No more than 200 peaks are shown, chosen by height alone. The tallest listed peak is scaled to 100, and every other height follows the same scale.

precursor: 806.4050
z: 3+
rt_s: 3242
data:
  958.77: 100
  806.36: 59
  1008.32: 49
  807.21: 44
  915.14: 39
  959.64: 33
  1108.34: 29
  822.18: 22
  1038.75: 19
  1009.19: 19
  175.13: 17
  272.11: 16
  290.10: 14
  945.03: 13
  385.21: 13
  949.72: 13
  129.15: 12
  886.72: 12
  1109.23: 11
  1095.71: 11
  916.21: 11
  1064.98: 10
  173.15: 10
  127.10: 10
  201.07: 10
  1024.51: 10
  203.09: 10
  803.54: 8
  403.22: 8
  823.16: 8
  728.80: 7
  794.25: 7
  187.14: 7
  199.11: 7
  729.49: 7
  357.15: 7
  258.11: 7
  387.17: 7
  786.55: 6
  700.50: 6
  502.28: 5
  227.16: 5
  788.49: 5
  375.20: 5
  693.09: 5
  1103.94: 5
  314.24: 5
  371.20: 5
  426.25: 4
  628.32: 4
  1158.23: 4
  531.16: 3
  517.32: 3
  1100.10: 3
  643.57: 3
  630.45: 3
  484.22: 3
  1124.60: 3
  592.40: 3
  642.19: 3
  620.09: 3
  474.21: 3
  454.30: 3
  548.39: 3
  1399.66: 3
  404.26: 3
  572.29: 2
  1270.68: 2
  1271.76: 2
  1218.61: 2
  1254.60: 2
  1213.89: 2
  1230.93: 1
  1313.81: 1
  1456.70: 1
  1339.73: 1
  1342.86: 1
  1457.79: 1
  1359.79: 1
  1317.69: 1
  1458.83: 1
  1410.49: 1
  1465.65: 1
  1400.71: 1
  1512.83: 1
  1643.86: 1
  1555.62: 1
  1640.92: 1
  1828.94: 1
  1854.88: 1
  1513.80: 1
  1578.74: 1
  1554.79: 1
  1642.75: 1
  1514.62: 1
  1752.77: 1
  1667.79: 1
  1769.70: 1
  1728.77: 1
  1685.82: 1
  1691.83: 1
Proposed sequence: AMSLVSGEGEGEQNEIRILQEK, confident, 99%
Molecular formula: C100H169N29O38S | Matched intensity: 52% | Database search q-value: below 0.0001 | Source protein: Inositol 1,4,5-trisphosphate-gated calcium channel ITPR3 (Itpr3, P70227)
Peak labels: y4 = 517.32, y5 = 630.45, y6 = 786.55, y10 = 1270.68, y11 = 1399.66, y11++ = 700.50, y12++ = 728.80, y14++ = 822.18, y14+++ = 548.39, y15++ = 886.72, y16 = 1828.94, y16++ = 915.14, y17++ = 958.77, y18++ = 1008.32, y19++ = 1064.98, y20++ = 1108.34, b2 = 203.09, b3 = 290.10, b4 = 403.22, b5 = 502.28, y1-H2O = 129.15, y2-H2O = 258.11, y3-NH3 = 387.17, y9-H2O = 1124.60, y17-H2O++ = 949.72, b3-H2O = 272.11, b4-H2O = 385.21, b5-H2O = 484.22, b7-H2O = 628.32, a2 = 175.13, a4 = 375.20, a5 = 474.21, y10 isotope = 1271.76, y11 isotope = 1400.71

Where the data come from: The material is from Mus musculus. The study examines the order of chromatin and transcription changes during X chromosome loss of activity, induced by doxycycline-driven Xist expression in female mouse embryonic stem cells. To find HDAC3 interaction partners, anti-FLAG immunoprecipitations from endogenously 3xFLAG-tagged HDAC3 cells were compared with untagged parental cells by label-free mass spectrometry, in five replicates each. Sample details: strain: TX1072 female embryonic stem cell line or derived clone; material: embryonic stem cell nuclear extract; extract: anti-FLAG immunoprecipitation, on-bead digest. The digestion used trypsin. Precursors were fragmented using HCD; instrument: Orbitrap Fusion. MS2 resolution: low (0.5 m/z tolerance).